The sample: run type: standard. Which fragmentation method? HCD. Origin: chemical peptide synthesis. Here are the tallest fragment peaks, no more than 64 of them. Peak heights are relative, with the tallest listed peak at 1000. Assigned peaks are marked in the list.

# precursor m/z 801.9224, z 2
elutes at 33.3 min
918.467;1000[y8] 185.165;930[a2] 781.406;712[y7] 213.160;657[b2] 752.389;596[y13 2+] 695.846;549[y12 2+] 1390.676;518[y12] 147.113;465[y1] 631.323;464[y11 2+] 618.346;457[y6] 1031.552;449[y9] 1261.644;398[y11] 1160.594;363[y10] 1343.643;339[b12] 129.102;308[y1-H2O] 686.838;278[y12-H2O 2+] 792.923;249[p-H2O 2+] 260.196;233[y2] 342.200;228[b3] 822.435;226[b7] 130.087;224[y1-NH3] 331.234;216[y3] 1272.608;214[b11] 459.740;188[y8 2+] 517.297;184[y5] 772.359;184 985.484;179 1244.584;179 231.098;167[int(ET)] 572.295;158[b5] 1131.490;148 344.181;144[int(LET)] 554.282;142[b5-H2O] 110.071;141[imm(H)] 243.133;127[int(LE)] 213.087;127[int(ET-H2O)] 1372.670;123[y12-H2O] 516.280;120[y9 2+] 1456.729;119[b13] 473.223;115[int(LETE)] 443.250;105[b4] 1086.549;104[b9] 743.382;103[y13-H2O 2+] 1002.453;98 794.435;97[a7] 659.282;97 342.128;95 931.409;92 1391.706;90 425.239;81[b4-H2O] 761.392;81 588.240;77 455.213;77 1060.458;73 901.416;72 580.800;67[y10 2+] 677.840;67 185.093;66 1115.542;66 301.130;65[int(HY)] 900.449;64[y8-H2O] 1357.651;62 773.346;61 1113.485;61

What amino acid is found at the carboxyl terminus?
That is lysine (K).

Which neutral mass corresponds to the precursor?
By the relation M = (m/z − 1.00728) × 2, M is 1601.830 Da.

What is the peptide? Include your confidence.
VLETELHYTGEALK
Chance of being right: 99%

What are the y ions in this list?
y1, y2, y3, y5, y6, y7, y8, y9, y10, y11, y12 and y13.